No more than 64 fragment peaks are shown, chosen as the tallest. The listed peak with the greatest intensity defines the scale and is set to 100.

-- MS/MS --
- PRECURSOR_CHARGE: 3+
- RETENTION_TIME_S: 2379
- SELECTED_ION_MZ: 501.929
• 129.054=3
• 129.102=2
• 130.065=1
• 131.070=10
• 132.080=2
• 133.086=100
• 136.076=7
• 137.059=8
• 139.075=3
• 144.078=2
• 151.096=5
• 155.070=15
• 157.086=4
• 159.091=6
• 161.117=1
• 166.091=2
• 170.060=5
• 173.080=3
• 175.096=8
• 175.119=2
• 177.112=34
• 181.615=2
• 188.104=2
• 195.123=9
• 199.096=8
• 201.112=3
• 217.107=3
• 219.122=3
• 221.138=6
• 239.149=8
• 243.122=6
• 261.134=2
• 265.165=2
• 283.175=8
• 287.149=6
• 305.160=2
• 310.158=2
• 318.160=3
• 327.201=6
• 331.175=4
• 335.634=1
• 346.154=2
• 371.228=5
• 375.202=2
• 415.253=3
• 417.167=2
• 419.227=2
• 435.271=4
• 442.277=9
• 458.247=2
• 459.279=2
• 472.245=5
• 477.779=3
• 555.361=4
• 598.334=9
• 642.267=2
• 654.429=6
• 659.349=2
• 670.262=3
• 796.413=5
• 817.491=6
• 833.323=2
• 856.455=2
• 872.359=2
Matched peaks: y1 = 175.119, y4 = 442.277, y5 = 555.361, y6 = 654.429, y7 = 817.491, y8++ = 477.779, y11++ = 659.349, imm Y = 136.076, imm W = 159.091
Assignment: WYEAHYVLPLGR
P(correct): 90%
Could also be: -
Modifications: none; Elemental formula: C73H102N18O17; Share of listed intensity explained: 11%; Backbone bonds with an ion: 7 of 11; Neutral mass: 1502.765 Da

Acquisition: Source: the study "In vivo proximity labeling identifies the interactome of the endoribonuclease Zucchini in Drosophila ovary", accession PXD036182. The sample material stems from Drosophila melanogaster. Sample details: material: ovary; extract: streptavidin-enriched biotinylated peptides. The enzyme used for digestion was trypsin. Mass spectrometer Orbitrap Eclipse, fragmentation HCD.